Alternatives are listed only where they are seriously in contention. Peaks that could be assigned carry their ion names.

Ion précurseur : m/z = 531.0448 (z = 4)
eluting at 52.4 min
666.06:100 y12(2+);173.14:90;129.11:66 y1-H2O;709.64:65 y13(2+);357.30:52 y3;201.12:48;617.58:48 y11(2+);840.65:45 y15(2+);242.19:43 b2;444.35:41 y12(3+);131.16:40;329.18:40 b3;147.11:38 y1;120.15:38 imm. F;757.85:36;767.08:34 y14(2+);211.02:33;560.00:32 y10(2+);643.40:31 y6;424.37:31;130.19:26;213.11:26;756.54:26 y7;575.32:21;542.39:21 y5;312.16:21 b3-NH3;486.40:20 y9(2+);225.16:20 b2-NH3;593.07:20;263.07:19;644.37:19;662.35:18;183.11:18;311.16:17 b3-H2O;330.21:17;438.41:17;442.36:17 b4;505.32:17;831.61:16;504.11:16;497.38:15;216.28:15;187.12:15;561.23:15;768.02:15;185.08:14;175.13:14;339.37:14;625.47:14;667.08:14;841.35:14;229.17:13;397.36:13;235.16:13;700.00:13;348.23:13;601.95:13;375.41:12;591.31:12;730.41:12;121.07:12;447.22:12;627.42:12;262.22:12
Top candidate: LQSLFDSPDFSKITGKPIK
Est. probability: 0.99
Mods: none
Chemical formula: C98H157N23O29
Calculated monoisotopic mass: 2120.1518 Da
Bond coverage: 14 of 18
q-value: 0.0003
Protein's organism: Homo sapiens
Neutral mass: 2120.150 Da
Stretches of unproven order: L1-Q2, S11-K12, G15-K16, P17-I18

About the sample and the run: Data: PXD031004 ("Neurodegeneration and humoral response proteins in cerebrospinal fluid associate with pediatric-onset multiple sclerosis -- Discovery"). The sample was obtained from Homo sapiens. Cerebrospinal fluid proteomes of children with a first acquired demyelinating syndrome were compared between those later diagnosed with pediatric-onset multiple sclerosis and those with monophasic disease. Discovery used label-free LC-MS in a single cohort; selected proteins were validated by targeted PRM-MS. Sample conditions: material: cerebrospinal fluid; time: first demyelinating attack. Enzymatic digestion was performed using trypsin. MS instrument: Orbitrap Fusion. Fragments were measured at unit resolution, so match them within 0.5 m/z.